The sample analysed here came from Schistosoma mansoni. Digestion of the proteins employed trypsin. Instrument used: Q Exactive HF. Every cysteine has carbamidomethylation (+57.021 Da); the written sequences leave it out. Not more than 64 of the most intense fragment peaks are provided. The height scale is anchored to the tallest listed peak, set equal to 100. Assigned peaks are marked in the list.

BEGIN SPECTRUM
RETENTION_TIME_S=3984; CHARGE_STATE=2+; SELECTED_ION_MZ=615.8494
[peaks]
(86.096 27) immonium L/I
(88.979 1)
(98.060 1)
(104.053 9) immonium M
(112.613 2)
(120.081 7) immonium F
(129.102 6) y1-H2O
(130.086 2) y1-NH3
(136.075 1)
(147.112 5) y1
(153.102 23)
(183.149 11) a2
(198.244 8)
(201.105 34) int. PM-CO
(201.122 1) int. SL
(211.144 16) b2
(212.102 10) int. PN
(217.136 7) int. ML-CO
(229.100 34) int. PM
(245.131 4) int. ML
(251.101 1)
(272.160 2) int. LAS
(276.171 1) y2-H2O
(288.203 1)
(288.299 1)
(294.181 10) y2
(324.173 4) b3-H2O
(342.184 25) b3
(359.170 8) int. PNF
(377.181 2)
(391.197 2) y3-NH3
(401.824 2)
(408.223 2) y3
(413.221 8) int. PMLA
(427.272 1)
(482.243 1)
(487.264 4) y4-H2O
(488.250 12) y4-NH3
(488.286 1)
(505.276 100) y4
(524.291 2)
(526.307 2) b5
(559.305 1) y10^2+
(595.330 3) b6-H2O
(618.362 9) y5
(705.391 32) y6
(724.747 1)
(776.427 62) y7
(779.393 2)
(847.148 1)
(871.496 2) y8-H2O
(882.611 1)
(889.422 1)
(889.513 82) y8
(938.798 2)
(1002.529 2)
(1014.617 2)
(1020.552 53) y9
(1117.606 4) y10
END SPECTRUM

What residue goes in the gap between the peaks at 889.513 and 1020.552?
The spacing comes out at 131.039. That corresponds to methionine (M), residue mass 131.040.

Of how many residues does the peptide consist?
A total of 11 residues.

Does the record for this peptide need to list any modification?
No, there is none to report.

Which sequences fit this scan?
1) IPMLASLPNFK: 0.99